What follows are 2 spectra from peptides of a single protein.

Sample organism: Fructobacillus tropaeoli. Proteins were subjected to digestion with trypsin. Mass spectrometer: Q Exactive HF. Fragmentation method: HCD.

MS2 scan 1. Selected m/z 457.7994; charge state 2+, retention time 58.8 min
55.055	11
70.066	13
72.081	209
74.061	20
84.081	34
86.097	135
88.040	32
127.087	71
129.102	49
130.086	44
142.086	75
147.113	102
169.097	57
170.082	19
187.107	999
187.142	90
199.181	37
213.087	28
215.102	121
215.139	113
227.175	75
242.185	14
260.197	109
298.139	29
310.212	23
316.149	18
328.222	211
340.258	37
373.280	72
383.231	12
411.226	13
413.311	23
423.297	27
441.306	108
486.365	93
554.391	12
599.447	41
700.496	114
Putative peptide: DVTILLIK
Match probability: 0.99
Labelled peaks:
* 187.107 = a2
* 328.222 = TIL internal
* 72.081 = imm. V
* 86.097 = imm. L/I
* 215.102 = b2
* 700.496 = y6
* 215.139 = TI internal
* 260.197 = y2
* 441.306 = TILL internal
* 147.113 = y1
* 486.365 = y4
* 187.142 = TI-CO internal
* 227.175 = IL internal
* 373.280 = y3
* 129.102 = y1-H2O
* 130.086 = y1-NH3
* 599.447 = y5
* 199.181 = IL-CO internal
* 340.258 = ILL internal
* 84.081 = imm. K-NH3
* 88.040 = a1
* 298.139 = b3-H2O
* 310.212 = TIL-H2O internal
* 74.061 = imm. T
* 316.149 = b3
* 242.185 = y2-H2O
* 411.226 = b4-H2O

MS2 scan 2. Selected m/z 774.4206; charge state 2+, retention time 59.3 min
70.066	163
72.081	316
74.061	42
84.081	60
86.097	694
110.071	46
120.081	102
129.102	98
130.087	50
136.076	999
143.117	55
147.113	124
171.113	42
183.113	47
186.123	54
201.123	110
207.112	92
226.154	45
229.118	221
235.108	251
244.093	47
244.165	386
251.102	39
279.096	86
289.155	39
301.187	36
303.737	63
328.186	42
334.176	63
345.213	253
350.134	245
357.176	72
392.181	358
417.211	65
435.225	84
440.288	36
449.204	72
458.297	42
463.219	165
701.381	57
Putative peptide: LDYAVTALNELTPK
Match probability: 0.99
Labelled peaks:
* 136.076 = imm. Y
* 86.097 = imm. L/I
* 244.165 = y2
* 392.181 = b3
* 72.081 = imm. V
* 345.213 = y3
* 235.108 = YA internal
* 350.134 = DYA internal
* 229.118 = b2
* 463.219 = b4
* 70.066 = imm. P
* 147.113 = y1
* 201.123 = a2
* 129.102 = y1-H2O
* 207.112 = YA-CO internal
* 279.096 = DY internal
* 435.225 = a4
* 357.176 = LNE internal
* 449.204 = DYAV internal
* 334.176 = YAV internal
* 84.081 = imm. K-NH3
* 701.381 = y6
* 143.117 = AV-CO internal
* 130.087 = y1-NH3
* 244.093 = NE internal
* 226.154 = y2-H2O
* 328.186 = y3-NH3
* 74.061 = imm. T
* 458.297 = y4
* 171.113 = AV internal
* 251.102 = DY-CO internal
* 440.288 = y4-H2O

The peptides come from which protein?
Lipid II isoglutaminyl synthase (glutamine-hydrolyzing) subunit MurT (murT, A0ABN9YR57).

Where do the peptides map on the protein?
LDYAVTALNELTPK (245-258), DVTILLIK (322-329).

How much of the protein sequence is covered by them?
The coverage comes to 22 of 452 residues, or 5%.